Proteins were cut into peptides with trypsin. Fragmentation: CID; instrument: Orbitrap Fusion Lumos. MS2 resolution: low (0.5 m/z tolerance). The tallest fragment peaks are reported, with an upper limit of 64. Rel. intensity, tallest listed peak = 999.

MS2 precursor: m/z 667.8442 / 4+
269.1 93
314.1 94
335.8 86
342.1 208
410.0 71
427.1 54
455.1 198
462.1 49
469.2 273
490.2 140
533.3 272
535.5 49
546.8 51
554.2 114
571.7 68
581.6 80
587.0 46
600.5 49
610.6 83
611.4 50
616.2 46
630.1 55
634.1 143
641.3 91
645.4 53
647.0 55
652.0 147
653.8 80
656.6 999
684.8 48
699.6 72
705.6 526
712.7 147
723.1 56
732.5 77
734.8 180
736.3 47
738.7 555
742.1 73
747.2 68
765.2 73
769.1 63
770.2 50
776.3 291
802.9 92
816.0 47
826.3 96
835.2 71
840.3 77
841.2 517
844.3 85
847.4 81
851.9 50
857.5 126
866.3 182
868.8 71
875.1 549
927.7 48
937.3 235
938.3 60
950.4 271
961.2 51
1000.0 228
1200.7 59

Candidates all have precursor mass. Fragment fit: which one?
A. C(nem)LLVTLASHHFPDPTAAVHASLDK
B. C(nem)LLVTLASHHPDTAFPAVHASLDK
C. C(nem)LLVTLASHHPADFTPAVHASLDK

C, namely C(nem)LLVTLASHHPADFTPAVHASLDK.

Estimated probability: 99%
Identified fragments: 314.1 (a2); 335.8 (y6^2); 342.1 (b2); 427.1 (a3); 455.1 (b3); 462.1 (y4); 469.2 (y9^2); 490.2 (y14^3); 533.3 (y5); 554.2 (b4); 581.6 (y16^3); 610.6 (y17^3 or b16^3); 684.8 (b12^2); 705.6 (y20^3); 712.7 (b19^3); 734.8 (y14^2); 738.7 (y21^3); 776.3 (y22^3); 816.0 (b14^2); 840.3 (y8); 857.5 (b15-H2O^2); 866.3 (b15^2); 937.3 (y9); 938.3 (y9 iso1); 950.4 (b17^2); 1000.0 (b18^2); 1200.7 (b10)